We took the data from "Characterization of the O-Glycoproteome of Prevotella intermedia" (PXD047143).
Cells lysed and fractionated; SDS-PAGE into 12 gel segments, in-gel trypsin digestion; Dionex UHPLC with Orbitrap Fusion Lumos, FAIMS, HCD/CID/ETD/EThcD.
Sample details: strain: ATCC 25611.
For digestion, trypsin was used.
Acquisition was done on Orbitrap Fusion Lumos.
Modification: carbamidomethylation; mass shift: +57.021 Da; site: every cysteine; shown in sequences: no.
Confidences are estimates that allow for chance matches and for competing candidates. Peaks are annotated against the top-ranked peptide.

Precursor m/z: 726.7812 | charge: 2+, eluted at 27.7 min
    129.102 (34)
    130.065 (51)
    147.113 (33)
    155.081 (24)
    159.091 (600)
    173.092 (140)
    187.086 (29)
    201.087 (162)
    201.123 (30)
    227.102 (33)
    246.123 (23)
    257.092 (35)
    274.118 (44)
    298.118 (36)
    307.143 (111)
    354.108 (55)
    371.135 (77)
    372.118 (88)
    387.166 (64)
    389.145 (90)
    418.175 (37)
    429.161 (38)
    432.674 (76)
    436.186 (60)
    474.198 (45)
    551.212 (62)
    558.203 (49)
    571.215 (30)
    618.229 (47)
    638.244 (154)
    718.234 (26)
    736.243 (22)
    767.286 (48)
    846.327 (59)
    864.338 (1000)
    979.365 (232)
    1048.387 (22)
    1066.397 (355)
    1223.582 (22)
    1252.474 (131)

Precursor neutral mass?
Applying (m/z − 1.00728) × 2 yields 1451.548 Da.

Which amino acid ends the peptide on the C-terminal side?
Lysine [K].

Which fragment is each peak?
y1	147.113
y2	307.143
y3	436.186
y4	551.212
y5	638.244
y6	767.286
y7	864.338
y7++	432.674
y8	979.365
y9	1066.397
y10	1252.474
b2	201.087
b3	387.166
b4	474.198
y1-H2O	129.102
y3-H2O	418.175
y7-H2O	846.327
y9-H2O	1048.387
y10-NH3++	618.229
b5-H2O	571.215
a2	173.092
internal-PE	227.102
internal-WS-CO	246.123
internal-WS	274.118
internal-WSD-H2O	371.135
internal-WSD	389.145
internal-SDPE	429.161
internal-PESDE	558.203
internal-PESDEC	718.234
imm(W)	159.091

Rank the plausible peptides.
AEWSDPESDECK
Probability: 99%

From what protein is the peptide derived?
TonB-dependent receptor (CTM46_01515, A0A2D3LI43), residues 685 to 696; the same sequence is also encoded elsewhere (other genes: 11).

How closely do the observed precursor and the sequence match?
The error is -2.2 ppm relative to the theoretical m/z of 726.7828.